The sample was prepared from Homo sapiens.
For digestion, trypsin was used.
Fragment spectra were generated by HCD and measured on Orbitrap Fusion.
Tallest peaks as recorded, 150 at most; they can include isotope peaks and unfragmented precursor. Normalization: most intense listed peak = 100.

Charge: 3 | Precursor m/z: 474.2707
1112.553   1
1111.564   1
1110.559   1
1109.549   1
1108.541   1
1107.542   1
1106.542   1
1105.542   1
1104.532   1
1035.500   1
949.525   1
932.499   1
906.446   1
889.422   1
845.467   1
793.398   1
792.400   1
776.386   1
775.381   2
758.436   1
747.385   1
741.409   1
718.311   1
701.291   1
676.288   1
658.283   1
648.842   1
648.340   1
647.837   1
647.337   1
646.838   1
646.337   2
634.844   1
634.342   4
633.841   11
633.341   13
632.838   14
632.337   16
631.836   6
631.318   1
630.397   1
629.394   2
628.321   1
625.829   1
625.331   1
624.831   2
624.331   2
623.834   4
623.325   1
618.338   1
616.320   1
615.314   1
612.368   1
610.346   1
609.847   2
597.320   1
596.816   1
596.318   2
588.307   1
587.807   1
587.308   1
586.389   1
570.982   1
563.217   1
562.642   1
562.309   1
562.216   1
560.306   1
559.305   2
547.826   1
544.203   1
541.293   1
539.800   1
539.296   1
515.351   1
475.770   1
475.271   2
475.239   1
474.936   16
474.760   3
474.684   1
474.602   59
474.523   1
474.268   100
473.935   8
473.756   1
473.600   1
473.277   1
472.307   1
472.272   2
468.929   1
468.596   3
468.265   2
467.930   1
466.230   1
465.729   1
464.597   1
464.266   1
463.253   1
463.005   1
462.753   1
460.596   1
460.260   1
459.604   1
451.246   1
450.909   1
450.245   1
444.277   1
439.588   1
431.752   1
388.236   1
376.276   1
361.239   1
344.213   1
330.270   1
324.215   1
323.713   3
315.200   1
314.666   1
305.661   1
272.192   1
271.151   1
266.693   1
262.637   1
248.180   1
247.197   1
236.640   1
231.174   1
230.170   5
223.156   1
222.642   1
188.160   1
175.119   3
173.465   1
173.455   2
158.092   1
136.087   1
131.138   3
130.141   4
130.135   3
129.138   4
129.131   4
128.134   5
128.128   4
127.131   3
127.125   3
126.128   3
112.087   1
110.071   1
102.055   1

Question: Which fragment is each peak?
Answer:
175.119 y1
266.693 y2^2+
323.713 y3^2+
388.236 y4^2+
431.752 y5^2+
949.525 y6
539.296 y7^2+
344.213 b1
472.272 b2
559.305 b3
646.337 b4
775.381 b5
889.422 b6
158.092 y1-NH3
515.351 y2-NH3
629.394 y3-NH3
315.200 y3-NH3^2+
758.436 y4-NH3
845.467 y5-NH3
932.499 y6-NH3
541.293 b3-H2O
628.321 b4-H2O
444.277 a2
618.338 a4
747.385 a5
468.265 precursor-H2O^3+
468.596 precursor-NH3^3+
474.268 precursor^3+
102.055 imm E
112.087 imm R-NH3
230.170 intact tag
126.128 tag reporter
127.125 tag reporter
127.131 tag reporter
128.128 tag reporter
128.134 tag reporter
129.131 tag reporter
129.138 tag reporter
130.135 tag reporter
130.141 tag reporter
131.138 tag reporter
231.174 intact tag iso1
324.215 y3^2+ iso1
468.929 precursor-NH3^3+ iso1
473.277 b2 iso1
474.602 precursor^3+ iso1
474.936 precursor^3+ iso2
475.271 precursor^3+ iso3
539.800 y7^2+ iso1
560.306 b3 iso1
630.397 y3-NH3 iso1
647.337 b4 iso1
648.340 b4 iso2
776.386 b5 iso1

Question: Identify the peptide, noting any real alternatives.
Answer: [+229.1629]-NQSSENK[+229.1629]R
ID confidence: 99%
Next best: nothing close

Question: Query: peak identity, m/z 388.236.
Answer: m/z 388.236 is assigned as y4^2+, that is, the last 4 residues (ENKR), charge 2+.

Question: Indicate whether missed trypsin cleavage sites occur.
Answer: Total missed: 1 (after K7).

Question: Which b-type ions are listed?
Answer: b1, b2, b3, b4, b5 and b6.